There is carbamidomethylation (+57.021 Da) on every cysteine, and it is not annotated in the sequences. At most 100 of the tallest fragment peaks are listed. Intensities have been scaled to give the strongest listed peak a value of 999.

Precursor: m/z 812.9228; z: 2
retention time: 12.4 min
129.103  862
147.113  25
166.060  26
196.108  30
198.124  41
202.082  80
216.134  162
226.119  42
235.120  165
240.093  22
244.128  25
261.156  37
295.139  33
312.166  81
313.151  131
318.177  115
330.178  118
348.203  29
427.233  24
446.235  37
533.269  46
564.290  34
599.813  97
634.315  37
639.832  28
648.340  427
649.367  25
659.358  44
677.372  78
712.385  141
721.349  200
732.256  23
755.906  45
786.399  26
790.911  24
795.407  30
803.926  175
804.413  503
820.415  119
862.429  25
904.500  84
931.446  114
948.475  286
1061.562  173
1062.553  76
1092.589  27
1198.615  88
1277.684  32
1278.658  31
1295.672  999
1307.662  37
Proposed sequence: NSKPHIQVSTSQGNK (almost certain, 99%)
Monoisotopic mass: 1623.8329 Da | Precursor mass error: -1.1 ppm | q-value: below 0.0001 | Source protein: Endoplasmic reticulum chaperone BIP (NEZAVI_LOCUS11032, A0A9P0HHD9) | Position in protein: 122-136 | Order taken from the database: none
Peak labels: y1 at 147.113, y2 at 261.156, y3 at 318.177, y4 at 446.235, y5 at 533.269, y6 at 634.315, y7 at 721.349, y8 at 820.415, y9 at 948.475, y10 at 1061.562, y11 at 1198.615, y11++ at 599.813, y12 at 1295.672, y12++ at 648.340, y13++ at 712.385, y14++ at 755.906, b2 at 202.082, b3 at 330.178, b4 at 427.233, b5 at 564.290, b6 at 677.372, b8 at 904.500, b10 at 1092.589, b12 at 1307.662, y1-H2O at 129.103, y2-NH3 at 244.128, y9-NH3 at 931.446, y12-NH3 at 1278.658, y12-NH3++ at 639.832, b3-H2O at 312.166, b3-NH3 at 313.151, b6-H2O at 659.358, p-H2O++ at 803.926, p-NH3++ at 804.413, internal SK-H2O at 198.124, internal SK at 216.134, internal PH at 235.120, internal PHI at 348.203

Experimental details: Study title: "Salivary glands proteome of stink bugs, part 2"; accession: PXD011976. Species: Nezara viridula. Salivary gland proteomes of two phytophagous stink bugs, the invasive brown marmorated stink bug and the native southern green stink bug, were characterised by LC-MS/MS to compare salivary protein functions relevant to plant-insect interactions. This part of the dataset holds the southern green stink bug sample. The peptides result from digestion with trypsin. Run on Q Exactive Plus.